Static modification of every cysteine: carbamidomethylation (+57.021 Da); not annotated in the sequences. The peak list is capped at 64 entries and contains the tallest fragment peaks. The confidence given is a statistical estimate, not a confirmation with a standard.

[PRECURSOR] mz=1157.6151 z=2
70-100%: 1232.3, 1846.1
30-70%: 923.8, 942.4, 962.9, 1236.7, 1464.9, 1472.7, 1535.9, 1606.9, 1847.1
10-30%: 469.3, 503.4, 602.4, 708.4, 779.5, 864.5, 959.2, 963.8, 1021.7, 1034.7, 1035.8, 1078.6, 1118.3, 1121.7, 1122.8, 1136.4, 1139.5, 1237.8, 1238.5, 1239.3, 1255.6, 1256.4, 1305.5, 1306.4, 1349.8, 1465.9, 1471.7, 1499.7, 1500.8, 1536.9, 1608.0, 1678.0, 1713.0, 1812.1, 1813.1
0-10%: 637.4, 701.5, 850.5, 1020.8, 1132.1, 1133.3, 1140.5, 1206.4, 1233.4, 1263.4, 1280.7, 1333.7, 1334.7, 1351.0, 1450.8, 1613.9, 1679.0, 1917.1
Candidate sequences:
1. ALAAAAPAAAADLDSGLYVVGWLK: confident, 99%
Chemical formula: C107H168N26O31 | Share of listed intensity explained: 57% | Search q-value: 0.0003 | Species: Chlamydomonas reinhardtii | Order not fixed by the main ion series: A1-A5, P7-A8, G16-L17, G21-K24
Matched peaks: 503.4: y4; 602.4: y5; 701.5: y6; 864.5: y7; 1034.7: y9; 1121.7: y10; 1236.7: y11; 1349.8: y12; 1464.9: y13; 1535.9: y14; 1606.9: y15; 1678.0: y16; 1846.1: y18; 923.8: y18++; 1917.1: y19; 959.2: y19++; 469.3: b6; 637.4: b8; 708.4: b9; 779.5: b10; 850.5: b11; 1078.6: b13; 1280.7: b15; 1450.8: b17; 1613.9: b18; 1713.0: b19; 1812.1: b20; 1122.8: y10 isotope; 1237.8: y11 isotope; 1351.0: y12 isotope; 1465.9: y13 isotope; 1536.9: y14 isotope; 1608.0: y15 isotope; 1679.0: y16 isotope; 1813.1: b20 isotope; 1847.1: y18 isotope

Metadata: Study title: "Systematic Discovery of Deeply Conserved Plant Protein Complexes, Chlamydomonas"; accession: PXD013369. The sample under study is from Chlamydomonas reinhardtii. Sample conditions: run type: fraction series; strain: UTEX 2337 (cell wall-less); material: whole cells; extract: nuclear extract (CelLytic PN kit); method: size exclusion fractionation (BioSep-SEC-s4000), Orbitrap Fusion; fraction: 34. Enzyme: trypsin. Low-resolution MS/MS; allow 0.5 m/z on fragment masses.